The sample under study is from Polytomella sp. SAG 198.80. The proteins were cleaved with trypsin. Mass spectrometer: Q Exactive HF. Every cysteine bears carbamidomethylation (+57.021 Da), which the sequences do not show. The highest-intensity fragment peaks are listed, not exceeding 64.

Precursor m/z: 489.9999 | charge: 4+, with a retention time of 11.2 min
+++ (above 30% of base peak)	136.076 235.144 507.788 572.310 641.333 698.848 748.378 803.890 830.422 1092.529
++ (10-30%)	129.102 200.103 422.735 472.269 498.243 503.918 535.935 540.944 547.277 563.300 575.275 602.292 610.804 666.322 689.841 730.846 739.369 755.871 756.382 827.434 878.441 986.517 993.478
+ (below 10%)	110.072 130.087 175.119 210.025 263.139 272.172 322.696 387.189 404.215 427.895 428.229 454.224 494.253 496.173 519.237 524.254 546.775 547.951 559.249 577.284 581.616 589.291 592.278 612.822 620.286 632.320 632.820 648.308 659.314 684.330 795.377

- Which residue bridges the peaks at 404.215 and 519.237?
  Delta = 115.022; match: aspartate (D) (residue mass 115.027).

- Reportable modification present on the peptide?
  No, none to report.

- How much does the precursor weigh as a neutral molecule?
  The m/z less the proton mass (1.00728), all multiplied by 4, is 1955.970 Da.

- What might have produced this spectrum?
  YVAQVDGTHRPLTDQEK, firm, 99%

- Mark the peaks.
  748.378 = y13 2+ | 698.848 = y12 2+ | 641.333 = y11 2+ | 830.422 = y7 | 803.890 = y14-NH3 2+ | 136.076 = imm(Y) | 235.144 = a2 | 986.517 = y8 | 689.841 = y12-H2O 2+ | 739.369 = y13-H2O 2+ | 200.103 = AQ internal | 129.102 = y1-H2O | 620.286 = y5 | 387.189 = y3-NH3 | 632.820 = y11-NH3 2+ | 263.139 = b2 | 404.215 = y3 | 519.237 = y4 | 428.229 = y11 3+ 13C | 110.072 = imm(H) | 427.895 = y11 3+ | 659.314 = b6-NH3 | 632.320 = y11-H2O 2+ | 612.822 = y10 2+ | 130.087 = y1-NH3

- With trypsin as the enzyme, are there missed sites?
  None.

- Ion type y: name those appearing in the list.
  y3, y4, y5, y7, y8, y10, y11, y12 and y13.

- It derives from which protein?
  Uncharacterized protein (PPAR00522_LOCUS15349, A0A7S0VA47, Polytomella parva), residues 805 to 821.

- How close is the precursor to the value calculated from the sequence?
  The calculated value is m/z 489.9998, and the resulting error is +0.2 ppm.